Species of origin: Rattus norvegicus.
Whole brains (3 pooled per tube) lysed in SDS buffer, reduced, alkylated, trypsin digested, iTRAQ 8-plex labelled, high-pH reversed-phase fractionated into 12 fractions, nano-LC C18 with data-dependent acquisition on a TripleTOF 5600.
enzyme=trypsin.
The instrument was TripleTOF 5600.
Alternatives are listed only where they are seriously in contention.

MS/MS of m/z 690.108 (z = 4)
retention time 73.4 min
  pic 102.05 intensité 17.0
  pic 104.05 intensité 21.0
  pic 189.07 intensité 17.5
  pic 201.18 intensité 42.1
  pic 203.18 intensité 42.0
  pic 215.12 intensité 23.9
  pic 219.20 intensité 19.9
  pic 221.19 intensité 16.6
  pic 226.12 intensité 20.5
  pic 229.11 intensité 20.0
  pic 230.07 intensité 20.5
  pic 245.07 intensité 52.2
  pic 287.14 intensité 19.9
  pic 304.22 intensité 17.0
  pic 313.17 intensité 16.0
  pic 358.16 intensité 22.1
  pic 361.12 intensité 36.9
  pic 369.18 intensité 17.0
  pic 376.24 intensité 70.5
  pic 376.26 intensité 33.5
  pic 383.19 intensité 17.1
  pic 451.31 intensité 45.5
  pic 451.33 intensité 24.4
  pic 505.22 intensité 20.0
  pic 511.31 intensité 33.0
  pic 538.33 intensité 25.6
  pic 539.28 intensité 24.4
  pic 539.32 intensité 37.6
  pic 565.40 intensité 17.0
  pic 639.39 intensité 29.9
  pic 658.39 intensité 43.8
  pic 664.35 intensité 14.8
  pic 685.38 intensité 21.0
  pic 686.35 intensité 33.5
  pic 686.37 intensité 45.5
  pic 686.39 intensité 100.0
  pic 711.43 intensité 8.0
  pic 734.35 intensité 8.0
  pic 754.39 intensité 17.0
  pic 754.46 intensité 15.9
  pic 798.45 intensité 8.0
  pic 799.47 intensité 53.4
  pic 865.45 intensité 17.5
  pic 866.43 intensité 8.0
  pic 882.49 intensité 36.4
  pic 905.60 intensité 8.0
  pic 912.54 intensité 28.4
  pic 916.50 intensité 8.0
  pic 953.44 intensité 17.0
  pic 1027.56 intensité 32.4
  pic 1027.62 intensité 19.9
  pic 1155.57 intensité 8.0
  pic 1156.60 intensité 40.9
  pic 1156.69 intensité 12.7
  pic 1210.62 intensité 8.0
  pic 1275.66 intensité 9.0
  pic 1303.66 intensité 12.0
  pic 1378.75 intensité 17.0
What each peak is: 451.31: y1, 639.39: y3, 882.49: y5, 1210.62: y9, 376.24: b1, 539.32: b2, 686.39: b3, 799.47: b4, 912.54: b5, 1027.56: b6, 1156.60: b7, 1303.66: b8, 865.45: y5-NH3, 511.31: a2, 658.39: a3, 230.07: internal GGD, 358.16: internal LDE, 104.05: imm M
Ranking:
1. (itraq8)-AYFILDEFLMGGDVQDTSK(itraq8) - high, 99%
Modifications: an iTRAQ 8-plex tag on the N-terminus and an iTRAQ 8-plex tag on K19
Elemental formula: C111[13C]14H193N27[15N]2O38S
Calculated mass: 2756.4192 Da
Neutral mass: 2756.403 Da
Residues the ladder does not order: L9-M10, G11-V14, Q15-D16, T17-S18